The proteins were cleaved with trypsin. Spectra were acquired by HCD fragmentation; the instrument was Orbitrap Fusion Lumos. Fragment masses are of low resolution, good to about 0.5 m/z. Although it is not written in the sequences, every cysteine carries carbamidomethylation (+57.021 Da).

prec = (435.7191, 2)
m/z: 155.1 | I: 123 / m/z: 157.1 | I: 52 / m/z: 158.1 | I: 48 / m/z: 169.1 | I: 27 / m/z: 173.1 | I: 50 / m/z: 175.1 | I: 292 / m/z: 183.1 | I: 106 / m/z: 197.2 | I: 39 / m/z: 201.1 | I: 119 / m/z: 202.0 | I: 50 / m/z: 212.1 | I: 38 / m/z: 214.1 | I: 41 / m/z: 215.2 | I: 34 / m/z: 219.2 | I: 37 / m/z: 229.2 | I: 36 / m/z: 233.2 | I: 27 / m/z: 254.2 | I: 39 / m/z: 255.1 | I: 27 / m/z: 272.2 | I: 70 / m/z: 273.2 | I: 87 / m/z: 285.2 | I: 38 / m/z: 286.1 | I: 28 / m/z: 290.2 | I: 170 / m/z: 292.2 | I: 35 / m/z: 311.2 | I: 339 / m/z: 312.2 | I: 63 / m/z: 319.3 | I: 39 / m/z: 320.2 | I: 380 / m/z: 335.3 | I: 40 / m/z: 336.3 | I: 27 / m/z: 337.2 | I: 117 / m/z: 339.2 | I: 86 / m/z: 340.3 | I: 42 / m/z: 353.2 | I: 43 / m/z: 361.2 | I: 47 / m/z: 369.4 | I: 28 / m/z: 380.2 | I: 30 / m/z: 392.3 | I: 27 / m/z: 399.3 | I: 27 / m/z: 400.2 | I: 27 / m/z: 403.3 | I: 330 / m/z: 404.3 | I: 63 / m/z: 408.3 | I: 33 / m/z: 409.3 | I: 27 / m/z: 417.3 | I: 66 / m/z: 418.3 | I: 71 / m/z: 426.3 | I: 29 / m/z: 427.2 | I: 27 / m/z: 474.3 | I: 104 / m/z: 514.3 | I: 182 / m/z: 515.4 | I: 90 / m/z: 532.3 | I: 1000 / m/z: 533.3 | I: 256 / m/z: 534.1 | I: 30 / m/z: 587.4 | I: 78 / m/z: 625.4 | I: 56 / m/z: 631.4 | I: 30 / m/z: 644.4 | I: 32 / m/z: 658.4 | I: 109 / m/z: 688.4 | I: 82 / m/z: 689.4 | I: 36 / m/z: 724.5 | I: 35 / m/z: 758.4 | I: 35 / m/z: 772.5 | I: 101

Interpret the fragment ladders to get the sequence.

The precursor m/z of 435.7191 at charge 2+ translates to a neutral mass of 869.424 Da.

Take water plus a proton (19.018) as the start and read the y series from the C-terminus:
y1 175.1: +156.1 = R
y2 290.2: +115.1 = D
y3 403.3: +113.1 = L/I
y4 532.3: +129.0 = E
y5 631.4: +99.1 = V
y6 688.4: +57.0 = G
Gap between the last y ion and the whole peptide (MH+): 182.0 = an open gap

b series, reading in from the N-terminus, initial value a proton (1.007):
b? 183.1: +182.1 = an open gap
b? 339.2: +156.1 = possibly R, or G + V (order not shown)

Sequence with mass gaps: <gap 182.1>GVELDR. L = Leu or Ile.

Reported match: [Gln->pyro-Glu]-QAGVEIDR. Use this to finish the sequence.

- [Gln->pyro-Glu]-QA: calculated 182.069, observed 182.1
Its calculated mass is 869.424 Da, and the precursor gives 869.424.

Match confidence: 99%
Matched peaks:
155.1,a2
175.1,y1
183.1,b2
212.1,a3
272.2,y2-H2O
273.2,y2-NH3
290.2,y2
311.2,a4
339.2,b4
403.3,y3
404.3,y3 13C
514.3,y4-H2O
532.3,y4
533.3,y4 13C
631.4,y5
688.4,y6
689.4,y6 13C